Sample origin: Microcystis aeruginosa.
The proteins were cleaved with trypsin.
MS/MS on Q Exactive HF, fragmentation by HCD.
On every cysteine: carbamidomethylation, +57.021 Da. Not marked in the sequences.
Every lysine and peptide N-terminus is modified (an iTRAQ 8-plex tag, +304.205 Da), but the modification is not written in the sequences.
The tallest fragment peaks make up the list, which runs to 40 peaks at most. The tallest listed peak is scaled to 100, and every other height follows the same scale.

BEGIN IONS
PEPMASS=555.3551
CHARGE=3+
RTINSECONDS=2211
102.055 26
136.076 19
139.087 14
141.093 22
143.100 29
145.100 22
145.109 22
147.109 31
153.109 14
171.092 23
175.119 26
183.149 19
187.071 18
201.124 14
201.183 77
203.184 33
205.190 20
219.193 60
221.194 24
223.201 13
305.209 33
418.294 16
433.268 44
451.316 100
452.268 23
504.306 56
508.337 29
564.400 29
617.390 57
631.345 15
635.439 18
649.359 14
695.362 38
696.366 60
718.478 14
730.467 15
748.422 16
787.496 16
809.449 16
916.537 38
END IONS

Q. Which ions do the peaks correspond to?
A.
451.316,y1 +K
564.400,y2 +L
635.439,y3 +A
433.268,b1 +Q
504.306,b2 +A
617.390,b3 +L
730.467,b4 +I
787.496,b5 +G
916.537,b6 +E
102.055,immonium E
305.209,tag ion

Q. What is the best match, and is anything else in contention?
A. QALIGELALK
Reliability: very high